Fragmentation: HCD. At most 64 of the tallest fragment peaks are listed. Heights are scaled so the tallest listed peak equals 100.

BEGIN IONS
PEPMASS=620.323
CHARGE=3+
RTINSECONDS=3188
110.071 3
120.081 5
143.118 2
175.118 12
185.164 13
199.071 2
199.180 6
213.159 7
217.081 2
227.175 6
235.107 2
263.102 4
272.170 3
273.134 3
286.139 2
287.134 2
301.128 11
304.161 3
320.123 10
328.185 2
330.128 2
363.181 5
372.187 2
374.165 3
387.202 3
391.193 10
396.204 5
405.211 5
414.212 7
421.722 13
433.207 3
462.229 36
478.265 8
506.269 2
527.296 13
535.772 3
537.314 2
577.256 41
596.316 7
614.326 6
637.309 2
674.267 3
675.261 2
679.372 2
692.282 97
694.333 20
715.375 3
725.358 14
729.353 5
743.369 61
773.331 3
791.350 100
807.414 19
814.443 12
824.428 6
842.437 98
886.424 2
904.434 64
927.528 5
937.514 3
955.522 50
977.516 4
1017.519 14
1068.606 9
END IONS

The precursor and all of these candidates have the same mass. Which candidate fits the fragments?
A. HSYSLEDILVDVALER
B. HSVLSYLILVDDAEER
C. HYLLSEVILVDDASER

Best fit: C

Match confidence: 99%
Interpreted peaks: 110.071 (immonium H); 175.118 (y1); 185.164 (int VI-CO); 199.071 (int SE-H2O); 199.180 (int LL-CO); 213.159 (int VI); 217.081 (int SE); 227.175 (int LL); 273.134 (a2); 287.134 (y2-NH3); 301.128 (b2); 304.161 (y2); 328.185 (int LVD); 330.128 (int VDD); 363.181 (b6-H2O^2); 372.187 (b6^2); 374.165 (y3-NH3); 391.193 (y3); 396.204 (b3-H2O); 414.212 (b3); 421.722 (b7^2); 462.229 (y4); 478.265 (b8^2); 527.296 (b4); 577.256 (y5); 596.316 (b5-H2O); 614.326 (b5); 674.267 (y6-H2O); 675.261 (y6-NH3); 692.282 (y6); 715.375 (a6); 725.358 (b6-H2O); 743.369 (b6); 791.350 (y7); 814.443 (a7); 824.428 (b7-H2O); 842.437 (b7); 886.424 (y8-H2O); 904.434 (y8); 927.528 (a8); 937.514 (b8-H2O); 955.522 (b8); 1017.519 (y9); 1068.606 (b9)